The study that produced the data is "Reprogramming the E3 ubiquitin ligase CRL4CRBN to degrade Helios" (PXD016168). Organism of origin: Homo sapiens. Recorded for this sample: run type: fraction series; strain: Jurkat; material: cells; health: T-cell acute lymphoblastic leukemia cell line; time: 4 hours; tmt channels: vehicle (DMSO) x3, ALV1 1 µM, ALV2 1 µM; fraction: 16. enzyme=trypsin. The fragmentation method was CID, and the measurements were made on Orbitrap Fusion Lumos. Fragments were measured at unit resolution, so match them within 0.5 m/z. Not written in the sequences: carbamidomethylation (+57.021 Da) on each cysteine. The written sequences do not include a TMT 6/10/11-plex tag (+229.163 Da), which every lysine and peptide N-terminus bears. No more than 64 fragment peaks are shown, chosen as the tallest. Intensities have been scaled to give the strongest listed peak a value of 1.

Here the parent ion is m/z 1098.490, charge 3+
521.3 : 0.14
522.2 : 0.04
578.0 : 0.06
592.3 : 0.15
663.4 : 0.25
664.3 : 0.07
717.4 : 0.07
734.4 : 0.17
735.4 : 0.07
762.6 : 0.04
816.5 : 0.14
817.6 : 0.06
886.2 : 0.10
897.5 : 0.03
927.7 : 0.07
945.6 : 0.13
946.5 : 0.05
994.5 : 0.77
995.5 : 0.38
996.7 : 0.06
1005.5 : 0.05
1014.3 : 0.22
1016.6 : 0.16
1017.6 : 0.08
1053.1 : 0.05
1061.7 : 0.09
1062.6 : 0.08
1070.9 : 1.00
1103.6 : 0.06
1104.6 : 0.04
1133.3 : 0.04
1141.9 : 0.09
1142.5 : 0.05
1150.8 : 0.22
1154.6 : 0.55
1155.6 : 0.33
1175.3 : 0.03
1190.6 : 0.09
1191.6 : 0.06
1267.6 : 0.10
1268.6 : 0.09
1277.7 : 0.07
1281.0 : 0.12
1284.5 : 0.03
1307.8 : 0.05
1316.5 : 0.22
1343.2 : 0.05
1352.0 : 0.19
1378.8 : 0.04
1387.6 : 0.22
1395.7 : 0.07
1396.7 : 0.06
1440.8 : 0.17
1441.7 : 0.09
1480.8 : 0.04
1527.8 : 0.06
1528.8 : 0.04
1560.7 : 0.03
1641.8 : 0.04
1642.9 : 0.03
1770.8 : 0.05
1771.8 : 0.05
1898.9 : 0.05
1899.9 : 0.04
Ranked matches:
1) SGLDDVEASSSYSNEQQLCPYAAAGECR (prob. 99%)
Monoisotopic mass: 3292.4451 Da; Matched intensity: 90%; Backbone bonds with an ion: 19 of 27; Organism: Homo sapiens; Residues whose order the peaks leave open: S1-V6, G25-R28
Peak annotations:
521.3  y4
592.3  y5
663.4  y6
734.4  y7
897.5  y8
994.5  y9
1154.6  y10
578.0  y10^2
1267.6  y11
1395.7  y12
762.6  y13^2
1175.3  y21^2
816.5  b6
945.6  b7
1016.6  b8
1103.6  b9
1190.6  b10
1277.7  b11
1440.8  b12
1527.8  b13
1641.8  b14
1770.8  b15
886.2  b15^2
1898.9  b16
1014.3  b17^2
1070.9  b18^2
1150.8  b19^2
1316.5  b22^2
1352.0  b23^2
1387.6  b24^2
1061.7  b18-18^2
1141.9  b19-18^2
522.2  y4 M+1
664.3  y6 M+1
735.4  y7 M+1
817.6  b6 M+1
946.5  b7 M+1
995.5  y9 M+1
1017.6  b8 M+1
1104.6  b9 M+1
1155.6  y10 M+1
1191.6  b10 M+1
1268.6  y11 M+1
1396.7  y12 M+1
1441.7  b12 M+1
1528.8  b13 M+1
1642.9  b14 M+1
1771.8  b15 M+1
1899.9  b16 M+1